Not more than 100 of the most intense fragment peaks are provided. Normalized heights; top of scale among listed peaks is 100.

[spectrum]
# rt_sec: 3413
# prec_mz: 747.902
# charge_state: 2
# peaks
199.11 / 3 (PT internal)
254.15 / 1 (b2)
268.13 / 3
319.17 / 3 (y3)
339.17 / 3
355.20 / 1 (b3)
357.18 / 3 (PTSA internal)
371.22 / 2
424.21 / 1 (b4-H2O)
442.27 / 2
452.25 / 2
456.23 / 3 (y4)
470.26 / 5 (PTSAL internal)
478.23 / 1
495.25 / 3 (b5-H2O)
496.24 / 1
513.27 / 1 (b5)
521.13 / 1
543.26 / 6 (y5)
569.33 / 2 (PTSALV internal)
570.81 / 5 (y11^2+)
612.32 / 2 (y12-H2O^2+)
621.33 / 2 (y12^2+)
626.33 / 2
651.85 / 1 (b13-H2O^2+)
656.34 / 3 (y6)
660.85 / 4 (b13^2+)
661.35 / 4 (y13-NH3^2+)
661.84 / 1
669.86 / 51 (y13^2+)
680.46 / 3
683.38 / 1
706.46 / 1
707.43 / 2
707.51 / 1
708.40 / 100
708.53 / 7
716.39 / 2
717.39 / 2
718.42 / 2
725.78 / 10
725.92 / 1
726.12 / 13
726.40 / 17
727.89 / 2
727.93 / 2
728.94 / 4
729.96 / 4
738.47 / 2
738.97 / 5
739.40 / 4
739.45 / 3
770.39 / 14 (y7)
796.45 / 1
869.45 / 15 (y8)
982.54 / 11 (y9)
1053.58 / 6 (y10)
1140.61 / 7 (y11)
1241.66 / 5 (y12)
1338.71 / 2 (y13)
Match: [Carbamyl]-LPTSALVNLSHGSR
Probability correct: 99%
Other candidates: none close
Modified residues: carbamylation on the N-terminus
Bonds covered: 12 of 13
Protein: 5'-3' exoribonuclease 1 (XRN1, Q8IZH2)
Location: 1164-1177
Organism: Homo sapiens
Neutral mass: 1493.789 Da

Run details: The origin of the sample is Homo sapiens. Experimental condition: strain: BT-474; material: cultured breast cancer cells; extract: full proteome, hydrophilic strong anion exchange fractionation; fraction: 1. The digestion used trypsin. Peptide fragmentation: HCD.